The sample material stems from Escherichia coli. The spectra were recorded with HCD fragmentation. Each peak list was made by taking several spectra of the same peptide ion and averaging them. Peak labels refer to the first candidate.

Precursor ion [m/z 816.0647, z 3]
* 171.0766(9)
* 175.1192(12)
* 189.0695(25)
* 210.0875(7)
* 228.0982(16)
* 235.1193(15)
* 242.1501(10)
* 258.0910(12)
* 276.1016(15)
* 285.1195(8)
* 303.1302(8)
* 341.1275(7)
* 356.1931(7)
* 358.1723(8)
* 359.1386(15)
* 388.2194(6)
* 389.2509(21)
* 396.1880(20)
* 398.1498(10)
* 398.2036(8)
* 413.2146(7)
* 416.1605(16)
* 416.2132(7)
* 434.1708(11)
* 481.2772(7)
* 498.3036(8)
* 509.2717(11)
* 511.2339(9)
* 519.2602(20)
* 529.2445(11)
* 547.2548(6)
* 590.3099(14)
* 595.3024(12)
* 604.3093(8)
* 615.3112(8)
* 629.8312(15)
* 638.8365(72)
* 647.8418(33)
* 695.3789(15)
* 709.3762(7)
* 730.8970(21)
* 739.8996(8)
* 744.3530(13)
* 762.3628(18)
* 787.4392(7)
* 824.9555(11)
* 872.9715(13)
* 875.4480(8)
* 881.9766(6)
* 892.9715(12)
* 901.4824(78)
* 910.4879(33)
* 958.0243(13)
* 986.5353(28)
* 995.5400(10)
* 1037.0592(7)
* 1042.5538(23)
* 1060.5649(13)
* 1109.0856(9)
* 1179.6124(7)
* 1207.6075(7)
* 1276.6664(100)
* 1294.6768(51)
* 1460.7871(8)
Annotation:
175.1192	y1+ +R
389.2509	y3+ +TL
762.3628	y6+ +EED
875.4480	y7+ +L
1060.5649	y9+ +GK
1294.6768	y11+ +PH
647.8418	y11++
739.8996	y13++ +AI
824.9555	y15++ +GI
881.9766	y16++ +N
910.4879	y17++ +G
995.5400	y19++ +GI
189.0695	b2+ +MG
276.1016	b3+ +S
615.3112	y5-H2O+
744.3530	y6-H2O+
1042.5538	y9-H2O+
1179.6124	y10-H2O+
590.3099	y10-H2O++
1276.6664	y11-H2O+
638.8365	y11-H2O++
695.3789	y12-H2O++
1460.7871	y13-H2O+
730.8970	y13-H2O++
787.4392	y14-H2O++
872.9715	y16-H2O++
901.4824	y17-H2O++
958.0243	y18-H2O++
1037.0592	y20-H3PO4++
1109.0856	y22-H3PO4++
258.0910	b3-H2O+
359.1386	b4-H3PO4+
416.1605	b5-H3PO4+
529.2445	b6-H3PO4+
235.1193	internal PH
242.1501	internal GIA
356.1931	internal NGIA
Likeliest peptide: MGST(ph)GIGNGIAIPHGKLEEDTLR
Confidence in the match: 0.50
Competing matches: MGSTGIGNGIAIPHGKLEEDT(ph)LR (confidence 0.45); MGS(ph)TGIGNGIAIPHGKLEEDTLR (confidence 0.05)